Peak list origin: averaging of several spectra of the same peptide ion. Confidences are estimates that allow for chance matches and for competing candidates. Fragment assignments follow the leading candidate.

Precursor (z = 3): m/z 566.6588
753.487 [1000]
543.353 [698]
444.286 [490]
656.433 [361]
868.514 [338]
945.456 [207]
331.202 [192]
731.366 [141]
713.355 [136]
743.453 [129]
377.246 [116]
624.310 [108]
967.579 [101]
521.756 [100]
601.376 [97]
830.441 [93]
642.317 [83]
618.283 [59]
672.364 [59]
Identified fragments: 331.202 y3, 377.246 y7(2+), 444.286 y4, 543.353 y5, 642.317 b6-18, 656.433 y6, 713.355 b7-18, 731.366 b7, 753.487 y7, 830.441 b8, 868.514 y8, 945.456 b9, 967.579 y9
Shortlist:
1. MLINSTAVDPLVLGVR (confidence 90%)
Modifications: none | Calculated monoisotopic mass: 1696.9546 Da | Bonds covered: 7 of 15 | Residues the ladder does not order: M1-A7, G14-R16

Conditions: The specimen is from Zea mays. Fragmentation used: CID.